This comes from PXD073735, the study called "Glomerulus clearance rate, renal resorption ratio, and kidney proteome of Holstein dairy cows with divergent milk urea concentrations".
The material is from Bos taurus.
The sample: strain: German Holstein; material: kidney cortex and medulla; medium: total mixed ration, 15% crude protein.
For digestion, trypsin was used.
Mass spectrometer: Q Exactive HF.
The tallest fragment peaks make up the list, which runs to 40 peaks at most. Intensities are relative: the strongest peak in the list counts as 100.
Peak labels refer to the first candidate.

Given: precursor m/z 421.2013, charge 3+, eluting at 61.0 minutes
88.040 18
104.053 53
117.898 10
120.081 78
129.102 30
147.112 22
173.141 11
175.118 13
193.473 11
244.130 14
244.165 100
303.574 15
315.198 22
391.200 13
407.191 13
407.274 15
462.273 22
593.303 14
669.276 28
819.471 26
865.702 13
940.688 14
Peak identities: 147.112 y1; 244.165 y2; 315.198 y3; 462.273 y4; 593.303 y5; 244.130 b2; 407.191 b3; 669.276 b5; 129.102 y1-H2O; 88.040 Imm-D; 104.053 Imm-M; 120.081 Imm-F
Peptide candidates: {"KDYFDMFAPK": "secure"}
Theoretical neutral mass: 1260.5849 Da; Share of listed intensity explained: 75%; Bonds covered: 7 of 9; Protein match: Paxillin (PXN, A0AAA9SQ71); Precursor neutral mass: 1260.582 Da; Residues the ladder does not order: K1-D2, F4-D5